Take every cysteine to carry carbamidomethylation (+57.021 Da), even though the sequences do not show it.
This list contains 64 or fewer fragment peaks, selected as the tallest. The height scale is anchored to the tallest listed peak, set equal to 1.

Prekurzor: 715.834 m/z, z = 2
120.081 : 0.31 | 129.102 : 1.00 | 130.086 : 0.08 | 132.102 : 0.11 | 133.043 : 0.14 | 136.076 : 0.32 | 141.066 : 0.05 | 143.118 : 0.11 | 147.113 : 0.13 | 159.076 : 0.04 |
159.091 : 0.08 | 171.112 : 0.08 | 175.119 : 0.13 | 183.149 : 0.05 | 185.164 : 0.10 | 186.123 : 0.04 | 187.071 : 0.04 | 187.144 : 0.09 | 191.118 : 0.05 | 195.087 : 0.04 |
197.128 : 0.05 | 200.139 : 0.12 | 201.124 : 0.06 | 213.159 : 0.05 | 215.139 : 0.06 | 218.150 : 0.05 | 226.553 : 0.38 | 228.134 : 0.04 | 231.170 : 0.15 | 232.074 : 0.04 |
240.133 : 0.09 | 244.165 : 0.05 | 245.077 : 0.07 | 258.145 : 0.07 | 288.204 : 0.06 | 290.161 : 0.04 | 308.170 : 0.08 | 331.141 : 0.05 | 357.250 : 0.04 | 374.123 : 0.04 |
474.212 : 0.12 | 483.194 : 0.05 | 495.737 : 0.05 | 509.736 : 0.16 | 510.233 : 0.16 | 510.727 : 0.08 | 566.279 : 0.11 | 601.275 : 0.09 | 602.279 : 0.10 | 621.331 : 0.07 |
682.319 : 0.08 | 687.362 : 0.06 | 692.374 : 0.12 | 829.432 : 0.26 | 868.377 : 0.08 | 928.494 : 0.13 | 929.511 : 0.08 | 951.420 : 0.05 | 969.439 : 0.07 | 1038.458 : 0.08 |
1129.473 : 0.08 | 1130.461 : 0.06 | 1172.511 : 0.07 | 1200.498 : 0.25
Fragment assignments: 120.081 (immonium F), 132.102 (y1), 133.043 (immonium C(cam)), 136.076 (immonium Y), 200.139 (b2), 213.159 (y2-H2O), 231.170 (y2), 331.141 (int CAV), 682.319 (b6), 868.377 (b8), 951.420 (b9-H2O), 969.439 (b9), 1129.473 (b10), 1172.511 (a11), 1200.498 (b11)
Best hit: AKYGFDGETCAVL (99%)
Modified residues: only the fixed ones | Cleavages seen: 7 of 12 | Protein match: S-adenosylmethionine synthase (metK, H9UAG0) | Position in protein: 80-92 | Taxon: Fervidobacterium pennivorans | Precursor neutral mass: 1429.653 Da | Cleavage: one end was not made by the enzyme | Residues the ladder does not order: A1-K2, Y3-D6, G7-E8

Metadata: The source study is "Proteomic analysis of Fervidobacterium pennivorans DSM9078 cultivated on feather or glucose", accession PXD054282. Sample source (organism): Fervidobacterium pennivorans DSM 9078. Recorded for this sample: strain: DSM 9078; genome: CP003260. Digest: trypsin. Spectrometer: Orbitrap Exploris 480.